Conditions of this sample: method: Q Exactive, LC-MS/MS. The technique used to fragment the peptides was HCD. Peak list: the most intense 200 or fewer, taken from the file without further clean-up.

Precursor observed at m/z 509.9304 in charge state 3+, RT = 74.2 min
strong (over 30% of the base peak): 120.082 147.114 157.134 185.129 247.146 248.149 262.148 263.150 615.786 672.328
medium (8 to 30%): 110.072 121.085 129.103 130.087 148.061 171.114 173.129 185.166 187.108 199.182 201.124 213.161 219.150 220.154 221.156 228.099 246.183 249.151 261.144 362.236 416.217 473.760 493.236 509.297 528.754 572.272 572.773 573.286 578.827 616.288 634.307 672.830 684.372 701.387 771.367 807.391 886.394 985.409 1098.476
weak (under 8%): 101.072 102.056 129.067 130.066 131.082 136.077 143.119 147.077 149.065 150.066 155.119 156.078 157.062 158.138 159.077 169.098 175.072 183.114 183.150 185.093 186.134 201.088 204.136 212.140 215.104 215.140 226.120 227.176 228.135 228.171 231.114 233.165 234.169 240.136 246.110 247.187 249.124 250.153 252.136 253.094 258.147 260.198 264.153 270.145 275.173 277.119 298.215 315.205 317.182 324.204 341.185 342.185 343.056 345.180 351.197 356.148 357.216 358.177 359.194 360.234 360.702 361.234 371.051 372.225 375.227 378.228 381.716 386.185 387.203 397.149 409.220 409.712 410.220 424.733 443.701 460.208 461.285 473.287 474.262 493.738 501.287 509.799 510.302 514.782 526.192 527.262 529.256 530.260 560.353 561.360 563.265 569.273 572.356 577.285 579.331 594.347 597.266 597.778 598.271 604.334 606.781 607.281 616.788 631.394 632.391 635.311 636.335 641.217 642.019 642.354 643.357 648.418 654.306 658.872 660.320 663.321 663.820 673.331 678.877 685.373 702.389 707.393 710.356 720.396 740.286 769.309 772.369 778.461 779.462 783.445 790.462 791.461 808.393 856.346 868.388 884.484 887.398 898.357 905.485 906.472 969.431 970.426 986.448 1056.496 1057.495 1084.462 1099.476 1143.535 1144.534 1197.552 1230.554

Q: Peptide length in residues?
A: Residues: 15.

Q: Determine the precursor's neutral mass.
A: Neutral mass: 1526.769 Da; formula: (m/z − 1.00728) × 3.

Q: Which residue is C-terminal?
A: Lysine, i.e. K.

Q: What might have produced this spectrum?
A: ALLSSAVDHGSDEVK (0.99)

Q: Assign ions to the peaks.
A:
| m/z | ion |
|---|---|
| 147.11 | y1 |
| 246.18 | y2 |
| 375.23 | y3 |
| 577.29 | y5 |
| 634.31 | y6 |
| 771.37 | y7 |
| 386.19 | y7²⁺ |
| 886.39 | y8 |
| 443.70 | y8²⁺ |
| 493.24 | y9²⁺ |
| 1056.50 | y10 |
| 528.75 | y10²⁺ |
| 1143.54 | y11 |
| 572.27 | y11²⁺ |
| 615.79 | y12²⁺ |
| 672.33 | y13²⁺ |
| 185.13 | b2 |
| 298.22 | b3 |
| 129.10 | y1-H2O |
| 130.09 | y1-NH3 |
| 228.17 | y2-H2O |
| 357.22 | y3-H2O |
| 868.39 | y8-H2O |
| 563.27 | y11-H2O²⁺ |
| 606.78 | y12-H2O²⁺ |
| 663.32 | y13-H2O²⁺ |
| 157.13 | a2 |
| 131.08 | internal-SA-CO |
| 143.12 | internal-AV-CO |
| 147.08 | internal-SS-CO |
| 157.06 | internal-SS-H2O |
| 159.08 | internal-SA |
| 171.11 | internal-AV |
| 173.13 | internal-LS-CO |
| 175.07 | internal-SS |
| 183.11 | internal-LS-H2O |
| 187.11 | internal-VD-CO |
| 199.18 | internal-LL-CO |
| 201.12 | internal-LS |
| 215.10 | internal-VD |
| 227.18 | internal-LL |
| 228.10 | internal-SSA-H2O |
| 240.14 | internal-SAV-H2O |
| 246.11 | internal-SSA |
| 253.09 | internal-DH |
| 258.15 | internal-SAV |
| 345.18 | internal-SSAV |
| 359.19 | internal-LSSA |
| 397.15 | internal-DHGS |
| 102.06 | Imm-E |
| 110.07 | Imm-H |
| 158.14 | a2+i |
| 186.13 | b2+i |
| 247.19 | y2+i |
| 493.74 | y9²⁺+i |
| 529.26 | y10²⁺+i |
| 572.77 | y11²⁺+i |
| 607.28 | y12-H2O²⁺+i |
| 616.29 | y12²⁺+i |
| 616.79 | y12²⁺+2i |
| 635.31 | y6+i |
| 663.82 | y13-H2O²⁺+i |
| 672.83 | y13²⁺+i |
| 673.33 | y13²⁺+2i |
| 772.37 | y7+i |
| 887.40 | y8+i |
| 1057.50 | y10+i |
| 1144.53 | y11+i |

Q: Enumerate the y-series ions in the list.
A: y1, y2, y3, y5, y6, y7, y8, y9, y10, y11, y12 and y13.